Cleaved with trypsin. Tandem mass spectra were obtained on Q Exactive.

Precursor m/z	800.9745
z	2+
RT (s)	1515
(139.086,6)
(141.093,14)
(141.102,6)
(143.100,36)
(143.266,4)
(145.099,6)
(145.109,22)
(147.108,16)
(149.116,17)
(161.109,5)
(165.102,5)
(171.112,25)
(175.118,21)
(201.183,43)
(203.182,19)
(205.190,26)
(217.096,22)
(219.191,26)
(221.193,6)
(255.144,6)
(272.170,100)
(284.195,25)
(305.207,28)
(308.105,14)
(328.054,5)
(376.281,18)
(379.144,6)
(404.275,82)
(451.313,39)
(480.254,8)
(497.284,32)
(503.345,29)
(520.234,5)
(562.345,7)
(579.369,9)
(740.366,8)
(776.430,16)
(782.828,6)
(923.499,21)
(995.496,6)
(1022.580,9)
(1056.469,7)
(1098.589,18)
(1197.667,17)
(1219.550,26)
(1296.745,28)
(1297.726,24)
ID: (+304.21)-VVGSEFVQK(+304.21)
Conf.: very strong
Competing matches: none
Elemental formula: C59[13C]14H121N17[15N]2O20; Theoretical neutral mass: 1599.9446 Da; Precursor error: -6.3 ppm; Explained intensity: 32%; Bond coverage: 6 of 8; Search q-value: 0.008; Order taken from the database: G3-E5
What each peak is: 305.21 intact tag; 376.28 a1; 404.28 b1; 451.31 y1; 503.35 b2; 562.35 y2-17; 579.37 y2; 776.43 b5; 923.50 b6; 1022.58 b7; 1098.59 y7; 1197.67 y8